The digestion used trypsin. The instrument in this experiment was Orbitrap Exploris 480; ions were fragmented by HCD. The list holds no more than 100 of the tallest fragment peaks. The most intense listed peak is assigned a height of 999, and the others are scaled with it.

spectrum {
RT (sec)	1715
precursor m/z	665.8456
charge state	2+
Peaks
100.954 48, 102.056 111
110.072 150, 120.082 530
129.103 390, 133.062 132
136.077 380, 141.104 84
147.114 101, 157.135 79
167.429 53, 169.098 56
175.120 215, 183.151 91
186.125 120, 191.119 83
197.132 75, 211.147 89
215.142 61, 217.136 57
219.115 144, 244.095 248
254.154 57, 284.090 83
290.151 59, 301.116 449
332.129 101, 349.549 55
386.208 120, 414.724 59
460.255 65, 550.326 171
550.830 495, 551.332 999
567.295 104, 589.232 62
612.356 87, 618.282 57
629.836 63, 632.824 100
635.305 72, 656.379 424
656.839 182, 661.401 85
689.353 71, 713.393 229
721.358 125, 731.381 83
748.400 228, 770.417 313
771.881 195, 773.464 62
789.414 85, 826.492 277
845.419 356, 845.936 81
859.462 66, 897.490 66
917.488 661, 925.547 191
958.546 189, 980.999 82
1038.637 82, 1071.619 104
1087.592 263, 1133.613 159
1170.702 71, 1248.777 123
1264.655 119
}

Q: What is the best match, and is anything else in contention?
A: DQGIFNPVEVGR, probability 99%

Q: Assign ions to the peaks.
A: 175.12 -> y1, 460.26 -> y4, 656.38 -> y6, 770.42 -> y7, 917.49 -> y8, 1087.59 -> y10, 244.10 -> b2, 301.12 -> b3, 284.09 -> b3-NH3, 656.84 -> parent-H2O^2, 102.06 -> imm E, 120.08 -> imm F
Probable co-eluting peptide: GKTYANIPIIVITGHTGLK [z=3] - 147.11 -> y1, 186.13 -> b2, 713.39 -> y7, 748.40 -> b7, 925.55 -> y9, 958.55 -> b9, 1038.64 -> y10, 1071.62 -> b10, 1170.70 -> b11, 1248.78 -> y12